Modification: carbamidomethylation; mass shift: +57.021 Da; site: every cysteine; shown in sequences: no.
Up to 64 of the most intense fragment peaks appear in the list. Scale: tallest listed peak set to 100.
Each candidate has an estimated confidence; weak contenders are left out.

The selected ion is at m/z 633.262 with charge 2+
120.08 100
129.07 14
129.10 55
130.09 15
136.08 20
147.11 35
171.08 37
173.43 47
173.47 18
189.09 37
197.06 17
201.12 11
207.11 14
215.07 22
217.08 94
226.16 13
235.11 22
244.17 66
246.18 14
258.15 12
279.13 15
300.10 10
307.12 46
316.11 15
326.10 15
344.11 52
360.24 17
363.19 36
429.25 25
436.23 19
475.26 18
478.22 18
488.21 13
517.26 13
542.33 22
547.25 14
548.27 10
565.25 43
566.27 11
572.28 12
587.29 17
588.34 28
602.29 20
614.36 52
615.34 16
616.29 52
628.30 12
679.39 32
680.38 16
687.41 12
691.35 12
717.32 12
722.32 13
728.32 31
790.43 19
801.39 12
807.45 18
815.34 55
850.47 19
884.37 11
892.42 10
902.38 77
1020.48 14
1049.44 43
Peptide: TDFSSYSDSEK
How sure: 99%
PTMs: none | Monoisotopic mass: 1264.5095 Da | Matched intensity: 40% | Backbone bonds with an ion: 8 of 10 | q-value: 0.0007 | Protein match: Lipoprotein (HMPREF0397_1166, D5RD81) | Residues: 231-241 | Observed mass: 1264.509 Da
Fragment matches:
147.11,y1
363.19,y3
478.22,y4
565.25,y5
728.32,y6
815.34,y7
902.38,y8
1049.44,y9
217.08,b2
129.10,y1-H2O
130.09,y1-NH3
258.15,y2-H2O
884.37,y8-H2O
189.09,a2
120.08,immonium F
136.08,immonium Y

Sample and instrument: Source species: Fusobacterium nucleatum subsp. nucleatum ATCC 23726. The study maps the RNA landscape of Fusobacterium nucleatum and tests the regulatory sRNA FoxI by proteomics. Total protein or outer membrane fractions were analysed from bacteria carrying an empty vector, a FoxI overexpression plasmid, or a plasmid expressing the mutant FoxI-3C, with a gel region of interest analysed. Sample details: strain: ATCC 23726. The protease here was trypsin. Spectra were recorded on Orbitrap Fusion using HCD fragmentation.